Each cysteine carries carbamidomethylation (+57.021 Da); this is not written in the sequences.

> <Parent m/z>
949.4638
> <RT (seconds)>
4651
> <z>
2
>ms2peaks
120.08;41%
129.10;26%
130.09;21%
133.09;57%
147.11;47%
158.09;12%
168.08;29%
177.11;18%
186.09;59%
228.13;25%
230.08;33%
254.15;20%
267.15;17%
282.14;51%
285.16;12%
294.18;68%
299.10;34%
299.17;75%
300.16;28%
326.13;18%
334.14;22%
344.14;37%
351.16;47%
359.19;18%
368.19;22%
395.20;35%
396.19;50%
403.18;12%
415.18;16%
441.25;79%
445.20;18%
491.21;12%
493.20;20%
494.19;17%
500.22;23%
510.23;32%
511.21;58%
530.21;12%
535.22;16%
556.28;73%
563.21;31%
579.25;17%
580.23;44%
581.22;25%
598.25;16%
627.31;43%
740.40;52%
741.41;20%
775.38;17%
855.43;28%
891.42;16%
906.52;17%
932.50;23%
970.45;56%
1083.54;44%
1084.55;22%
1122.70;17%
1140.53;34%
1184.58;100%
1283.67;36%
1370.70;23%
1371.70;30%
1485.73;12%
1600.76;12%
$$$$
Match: QGLNDSVTLDDLADFFK - near certain, 99%
Modifications: none
Monoisotopic mass: 1896.9105 Da
Precursor error: +1.3 ppm
Explained intensity: 70%
Backbone bonds with an ion: 15 of 16
Neutral mass: 1896.913 Da
Order taken from the database: Q1-G2
Fragment ions: {"y1+": 147.11, "y2+": 294.18, "y3+": 441.25, "y4+": 556.28, "y5+": 627.31, "y6+": 740.40, "y7+": 855.43, "y8+": 970.45, "y9+": 1083.54, "y10+": 1184.58, "y11+": 1283.67, "y12+": 1370.70, "y13+": 1485.73, "b2+": 186.09, "b3+": 299.17, "y1-H2O+": 129.10, "y1-NH3+": 130.09, "b2-H2O+": 168.08, "b3-NH3+": 282.14, "b4-H2O+": 395.20, "b4-NH3+": 396.19, "b5-H2O+": 510.23, "b5-NH3+": 511.21, "b6-NH3+": 598.25, "b11-H2O+": 1140.53, "a2+": 158.09, "int(LN)": 228.13, "int(ND)": 230.08, "int(GLN)": 285.16, "int(DLA)": 300.16, "int(ADF)": 334.14, "int(LDD)": 344.14, "int(DSVT)": 403.18, "int(DDLA)": 415.18, "int(TLDD)": 445.20, "imm. F": 120.08, "y12+ isotope": 1371.70}

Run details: Taxon: Homo sapiens. Experimental condition: clinical group: histologically normal; time: adult; material: monocytes; extract: basic reversed-phase peptide fractionation; method: basic reversed-phase fractionation, LTQ Orbitrap Elite; fraction: 22. Fragmented using HCD.